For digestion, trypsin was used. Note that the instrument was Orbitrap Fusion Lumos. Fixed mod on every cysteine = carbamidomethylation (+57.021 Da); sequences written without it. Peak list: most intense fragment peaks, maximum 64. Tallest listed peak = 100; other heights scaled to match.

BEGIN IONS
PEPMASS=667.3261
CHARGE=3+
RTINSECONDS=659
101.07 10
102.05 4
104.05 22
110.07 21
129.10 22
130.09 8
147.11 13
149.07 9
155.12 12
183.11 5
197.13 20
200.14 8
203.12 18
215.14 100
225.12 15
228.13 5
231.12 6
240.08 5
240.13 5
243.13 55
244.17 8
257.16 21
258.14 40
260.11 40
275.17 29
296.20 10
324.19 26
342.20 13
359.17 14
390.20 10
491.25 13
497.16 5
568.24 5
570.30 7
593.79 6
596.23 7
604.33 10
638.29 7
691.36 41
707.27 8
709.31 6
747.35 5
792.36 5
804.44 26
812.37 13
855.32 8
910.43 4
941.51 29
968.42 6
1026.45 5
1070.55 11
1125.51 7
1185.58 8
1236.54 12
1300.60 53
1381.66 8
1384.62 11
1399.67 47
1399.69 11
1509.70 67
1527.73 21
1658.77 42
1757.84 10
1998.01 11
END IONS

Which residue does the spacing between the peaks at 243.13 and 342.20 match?
The gap amounts to 99.07; the matching residue is valine (V) at residue mass 99.07.

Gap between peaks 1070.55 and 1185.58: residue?
Difference 115.03, in line with aspartate (D) (residue mass 115.03).

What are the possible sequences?
ELVMQVDDEHLSLTDQK
Probability correct: 99%

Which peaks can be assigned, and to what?
147.11 -> y1, 275.17 -> y2, 390.20 -> y3, 491.25 -> y4, 604.33 -> y5, 691.36 -> y6, 804.44 -> y7, 941.51 -> y8, 1070.55 -> y9, 1185.58 -> y10, 1300.60 -> y11, 1399.67 -> y12, 1527.73 -> y13, 1658.77 -> y14, 1757.84 -> y15, 243.13 -> b2, 342.20 -> b3, 129.10 -> y1-H2O, 130.09 -> y1-NH3, 257.16 -> y2-H2O, 258.14 -> y2-NH3, 1381.66 -> y12-H2O, 225.12 -> b2-H2O, 324.19 -> b3-H2O, 102.05 -> a1, 215.14 -> a2, 200.14 -> internal QV-CO, 203.12 -> internal VM-CO, 228.13 -> internal QV, 231.12 -> internal VM, 260.11 -> internal MQ, 359.17 -> internal VMQ, 497.16 -> internal DDEH, 101.07 -> Q immonium, 104.05 -> M immonium, 110.07 -> H immonium

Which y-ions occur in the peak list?
y1, y2, y3, y4, y5, y6, y7, y8, y9, y10, y11, y12, y13, y14 and y15.

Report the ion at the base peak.
m/z 215.14 corresponds to a2, i.e. the first 2 residues (EL), charge 1+, minus CO.

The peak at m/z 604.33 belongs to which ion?
The signal at m/z 604.33 is annotated y5: the last 5 residues (LTDQK), charge 1+.